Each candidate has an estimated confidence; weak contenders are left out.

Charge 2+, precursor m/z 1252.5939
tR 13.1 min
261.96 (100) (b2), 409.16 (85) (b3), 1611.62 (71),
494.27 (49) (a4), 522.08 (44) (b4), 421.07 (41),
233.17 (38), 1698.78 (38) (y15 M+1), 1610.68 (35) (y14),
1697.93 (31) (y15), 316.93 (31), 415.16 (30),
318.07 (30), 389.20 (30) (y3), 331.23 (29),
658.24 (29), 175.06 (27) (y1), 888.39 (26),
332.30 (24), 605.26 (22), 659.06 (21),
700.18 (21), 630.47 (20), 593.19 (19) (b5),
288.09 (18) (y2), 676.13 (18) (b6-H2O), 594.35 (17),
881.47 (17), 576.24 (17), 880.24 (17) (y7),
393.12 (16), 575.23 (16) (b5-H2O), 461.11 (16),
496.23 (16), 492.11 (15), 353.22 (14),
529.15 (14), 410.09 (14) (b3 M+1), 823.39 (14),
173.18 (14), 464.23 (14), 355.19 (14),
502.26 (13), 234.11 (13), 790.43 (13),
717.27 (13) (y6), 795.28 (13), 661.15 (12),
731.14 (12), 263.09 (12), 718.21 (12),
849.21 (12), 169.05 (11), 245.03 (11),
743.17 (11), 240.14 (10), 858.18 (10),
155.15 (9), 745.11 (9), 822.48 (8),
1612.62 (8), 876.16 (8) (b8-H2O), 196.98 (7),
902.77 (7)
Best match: TC[Carbamidomethyl]M[Oxidation]IATISPGISSC[Carbamidomethyl]EYTLNTLR [0.98]
Molecular formula: C104H174N28O37S3
Monoisotopic mass: 2503.1757 Da
Share of listed intensity explained: 40%
Bond coverage: 11 of 21
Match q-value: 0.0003
Precursor neutral mass: 2503.173 Da

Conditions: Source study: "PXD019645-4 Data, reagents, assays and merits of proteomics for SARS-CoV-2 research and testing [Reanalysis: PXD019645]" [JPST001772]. Cleaved with trypsin. The instrument was Orbitrap Fusion Lumos. The fragment scans are low resolution (about ±0.5 m/z).